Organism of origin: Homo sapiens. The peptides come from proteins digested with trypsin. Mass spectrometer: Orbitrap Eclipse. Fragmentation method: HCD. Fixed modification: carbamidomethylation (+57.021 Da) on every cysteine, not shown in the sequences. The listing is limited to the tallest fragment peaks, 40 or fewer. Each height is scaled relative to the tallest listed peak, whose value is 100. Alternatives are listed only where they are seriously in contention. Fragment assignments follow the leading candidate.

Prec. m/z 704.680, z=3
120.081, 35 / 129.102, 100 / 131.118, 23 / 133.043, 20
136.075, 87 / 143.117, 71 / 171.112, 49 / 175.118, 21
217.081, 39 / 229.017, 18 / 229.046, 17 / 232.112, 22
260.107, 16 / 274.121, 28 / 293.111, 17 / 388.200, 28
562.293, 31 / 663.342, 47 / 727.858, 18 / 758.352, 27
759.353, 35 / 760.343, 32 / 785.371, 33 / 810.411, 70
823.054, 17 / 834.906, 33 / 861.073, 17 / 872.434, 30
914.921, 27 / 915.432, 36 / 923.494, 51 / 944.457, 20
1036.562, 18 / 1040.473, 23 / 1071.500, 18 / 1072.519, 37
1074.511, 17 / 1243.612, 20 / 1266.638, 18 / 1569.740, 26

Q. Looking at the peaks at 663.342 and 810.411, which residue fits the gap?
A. Gap 147.069: phenylalanine (F), residue mass 147.068.

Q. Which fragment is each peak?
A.
| m/z | ion |
|---|---|
| 120.08 | imm. F |
| 133.04 | imm. C(cam) |
| 143.12 | a(2) |
| 171.11 | b(2) |
| 175.12 | y(1) |
| 217.08 | internal-TD |
| 232.11 | internal-CV-CO |
| 260.11 | internal-CV |
| 274.12 | internal-LC |
| 562.29 | y(5) |
| 663.34 | y(6) |
| 727.86 | y(13)++ |
| 785.37 | y(14)++ |
| 810.41 | y(7) |
| 834.91 | y(15)++ |
| 914.92 | y(16)++ |
| 923.49 | y(8) |
| 1036.56 | y(9) |
| 1266.64 | y(11) |
| 1569.74 | y(14) |

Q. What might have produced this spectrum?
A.
1. AVLCVDSTDDLLFTGSKDR [confident, 99%]

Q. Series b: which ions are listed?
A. b2.